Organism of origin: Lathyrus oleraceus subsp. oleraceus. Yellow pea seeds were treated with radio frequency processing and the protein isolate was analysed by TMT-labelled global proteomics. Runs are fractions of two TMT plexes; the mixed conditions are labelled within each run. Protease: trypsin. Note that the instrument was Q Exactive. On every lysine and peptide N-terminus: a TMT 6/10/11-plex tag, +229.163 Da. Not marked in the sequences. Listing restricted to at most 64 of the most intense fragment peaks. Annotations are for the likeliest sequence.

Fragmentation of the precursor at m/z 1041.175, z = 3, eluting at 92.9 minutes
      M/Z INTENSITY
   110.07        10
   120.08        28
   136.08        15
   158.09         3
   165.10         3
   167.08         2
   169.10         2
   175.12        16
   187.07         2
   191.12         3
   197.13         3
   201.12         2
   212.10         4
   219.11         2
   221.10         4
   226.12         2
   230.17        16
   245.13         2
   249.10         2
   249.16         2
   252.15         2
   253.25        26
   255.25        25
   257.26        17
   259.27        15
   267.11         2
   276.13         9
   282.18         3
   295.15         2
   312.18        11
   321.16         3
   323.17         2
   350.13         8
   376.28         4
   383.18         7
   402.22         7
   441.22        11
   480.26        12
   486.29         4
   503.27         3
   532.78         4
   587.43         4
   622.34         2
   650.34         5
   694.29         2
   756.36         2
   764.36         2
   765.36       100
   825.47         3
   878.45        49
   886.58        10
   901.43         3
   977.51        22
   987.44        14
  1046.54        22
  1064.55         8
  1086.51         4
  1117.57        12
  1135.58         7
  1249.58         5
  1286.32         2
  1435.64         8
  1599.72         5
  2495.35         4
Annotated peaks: 765.36 = b5; 878.45 = b6; 120.08 = immonium F; 1046.54 = b8-H2O; 977.51 = b7; 175.12 = y1; 230.17 = intact tag; 136.08 = immonium Y; 987.44 = y9; 1117.57 = b9-H2O; 312.18 = y2; 441.22 = y3; 110.07 = immonium H; 276.13 = int FQ; 1064.55 = b8; 350.13 = int YGE; 1435.64 = y13; 402.22 = b2; 1135.58 = b9; 1249.58 = y11; 650.34 = b4; 1086.51 = y10; 503.27 = b3; 158.09 = y1-NH3; 191.12 = int AF-CO; 187.07 = int GE; 267.11 = int EH; 295.15 = y2-NH3; 756.36 = y6; 201.12 = int SI; 249.10 = int EH-H2O; 622.34 = a4; 219.11 = int AF
Candidates:
#1 GDTFDIVSAFQIYGEYVSGSISDEHR 0.99
Modified residues: only the fixed ones
Elemental formula: C136[13C]4H206N33[15N]O47
Share of listed intensity explained: 69%
Bond coverage: 16 of 25
Protein match: dihydroxy-acid dehydratase (KIW84_014941, A0A9D5BNY2)
Protein positions: 225-250
Measured neutral mass: 3120.503 Da
Order not shown by the fragments: G1-D2, F10-Y13, G14-E15, S18-S20, I21-D23